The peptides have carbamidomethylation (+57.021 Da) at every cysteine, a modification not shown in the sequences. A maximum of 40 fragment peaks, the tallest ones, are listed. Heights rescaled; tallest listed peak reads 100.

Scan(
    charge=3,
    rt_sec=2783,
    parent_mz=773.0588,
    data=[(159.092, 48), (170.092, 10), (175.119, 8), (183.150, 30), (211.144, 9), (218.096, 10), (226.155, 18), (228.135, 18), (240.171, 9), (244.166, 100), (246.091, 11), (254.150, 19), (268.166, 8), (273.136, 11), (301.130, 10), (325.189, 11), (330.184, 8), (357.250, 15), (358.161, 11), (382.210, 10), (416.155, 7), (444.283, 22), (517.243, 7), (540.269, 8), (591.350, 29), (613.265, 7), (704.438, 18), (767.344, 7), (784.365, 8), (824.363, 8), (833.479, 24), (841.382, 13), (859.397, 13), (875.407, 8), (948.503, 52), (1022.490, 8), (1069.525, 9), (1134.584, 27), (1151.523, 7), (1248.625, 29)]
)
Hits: {"GTINMDGLGPINWDELFSLPK": 0.99}
Calculated monoisotopic mass: 2316.1460 Da
Matched intensity: 86%
Bonds covered: 11 of 20
Protein match: phosphoenolpyruvate carboxykinase (GTP) (M513_02015, A0A085MIT4)
Position in protein: 595-615
Species: Trichuris suis
Neutral mass: 2316.155 Da
Residues the ladder does not order: G1-M5, D6-G9, P10-I11, P20-K21
Explained peaks: 244.17 (y2); 357.25 (y3); 444.28 (y4); 591.35 (y5); 704.44 (y6); 833.48 (y7); 948.50 (y8); 1134.58 (y9); 1248.63 (y10); 517.24 (b5); 859.40 (b9); 226.16 (y2-H2O); 254.15 (b3-H2O); 784.37 (b8-H2O); 841.38 (b9-H2O); 183.15 (int PI-CO); 211.14 (int PI); 218.10 (int NM-CO); 228.14 (int IN); 246.09 (int NM); 268.17 (int LGP); 273.14 (int NW-CO); 301.13 (int NW); 325.19 (int PIN); 358.16 (int DEL); 382.21 (int GPIN); 416.16 (int NWD); 159.09 (imm W)

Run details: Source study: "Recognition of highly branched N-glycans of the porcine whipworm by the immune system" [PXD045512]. Organism of origin: Trichuris suis. Proteins were subjected to digestion with trypsin. Data were collected on Q Exactive.